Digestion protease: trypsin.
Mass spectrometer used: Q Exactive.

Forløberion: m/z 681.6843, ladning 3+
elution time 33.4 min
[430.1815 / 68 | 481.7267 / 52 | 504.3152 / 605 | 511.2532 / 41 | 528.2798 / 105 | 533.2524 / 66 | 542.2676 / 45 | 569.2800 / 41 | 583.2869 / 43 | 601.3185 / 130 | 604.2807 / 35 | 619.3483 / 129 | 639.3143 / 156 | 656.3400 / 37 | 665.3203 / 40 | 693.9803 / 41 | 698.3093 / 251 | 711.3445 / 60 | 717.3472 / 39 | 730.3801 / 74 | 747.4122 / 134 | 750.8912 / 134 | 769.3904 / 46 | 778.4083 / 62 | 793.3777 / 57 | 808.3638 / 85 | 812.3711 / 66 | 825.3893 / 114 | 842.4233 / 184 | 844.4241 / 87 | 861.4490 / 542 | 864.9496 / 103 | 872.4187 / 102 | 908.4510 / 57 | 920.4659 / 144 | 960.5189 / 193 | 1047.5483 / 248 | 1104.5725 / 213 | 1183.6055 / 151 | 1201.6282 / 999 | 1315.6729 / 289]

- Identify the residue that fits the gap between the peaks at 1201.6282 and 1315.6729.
  The spacing comes out at 114.0447. That corresponds to asparagine (N), residue mass 114.0429.

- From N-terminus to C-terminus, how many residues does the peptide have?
  The peptide has 17 residues.

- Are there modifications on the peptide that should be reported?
  Yes. Modification(s): carbamidomethylation on K5.

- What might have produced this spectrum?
  WQDIK(cam)NPGSVNQDPIFK
Conf.: 90%

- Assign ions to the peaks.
  504.32: y(4)
619.35: y(5)
747.41: y(6)
861.45: y(7)
960.52: y(8)
1047.55: y(9)
1104.57: y(10)
1201.63: y(11)
601.32: y(11)²⁺
1315.67: y(12)
750.89: y(13)²⁺
864.95: y(15)²⁺
842.42: b(6)
542.27: b(9)²⁺
730.38: y(6)-NH3
844.42: y(7)-NH3
1183.61: y(11)-H2O
920.47: y(16)-NH3²⁺
711.34: b(5)-NH3
825.39: b(6)-NH3
583.29: b(10)-NH3²⁺
528.28: internal DIK(cam)N